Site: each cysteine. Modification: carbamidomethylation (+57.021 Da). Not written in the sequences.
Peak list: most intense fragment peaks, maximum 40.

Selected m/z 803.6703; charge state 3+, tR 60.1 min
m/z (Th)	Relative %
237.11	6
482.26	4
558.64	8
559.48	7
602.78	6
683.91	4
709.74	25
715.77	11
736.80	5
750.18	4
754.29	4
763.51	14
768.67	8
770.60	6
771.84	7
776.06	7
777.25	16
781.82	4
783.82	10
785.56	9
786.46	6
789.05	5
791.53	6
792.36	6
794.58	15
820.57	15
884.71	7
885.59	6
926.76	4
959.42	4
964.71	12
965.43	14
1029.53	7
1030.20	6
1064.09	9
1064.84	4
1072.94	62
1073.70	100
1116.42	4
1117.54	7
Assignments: a2 (237.11) | y11++ (683.91) | y18-H2O+++ (709.74) | y18+++ (715.77) | y6 (777.25) | y14++ (820.57) | y16++ (964.71) | y17++ (1029.53) | y18-H2O++ (1064.09) | y18++ (1072.94) | y9 (1116.42)
Matches:
#1 TYSECEDGTYSPEISWYHGK [secure]
Mods: only the fixed ones; Formula: C106H145N25O38S; Mass error: -0.5 ppm; Bond coverage: 7 of 19; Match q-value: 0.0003; Source protein: Phosphatidylserine synthase 1 (Ptdss1, Q5PQL5); Location: 415-434; Residues whose order the peaks leave open: T1-Y2, C5-E6, D7-T9, Y10-S11, P12-I14, S15-K20

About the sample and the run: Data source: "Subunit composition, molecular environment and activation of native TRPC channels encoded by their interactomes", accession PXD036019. The study covers Mus musculus and Rattus norvegicus. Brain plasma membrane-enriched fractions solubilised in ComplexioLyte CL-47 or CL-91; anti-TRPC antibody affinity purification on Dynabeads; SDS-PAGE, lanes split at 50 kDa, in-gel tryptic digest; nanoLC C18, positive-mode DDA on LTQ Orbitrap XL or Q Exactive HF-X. The sample: material: brain plasma membrane-enriched fraction; extract: solubilised in ComplexioLyte CL-91. Proteolysis: trypsin. Fragments were measured at unit resolution, so match them within 0.5 m/z.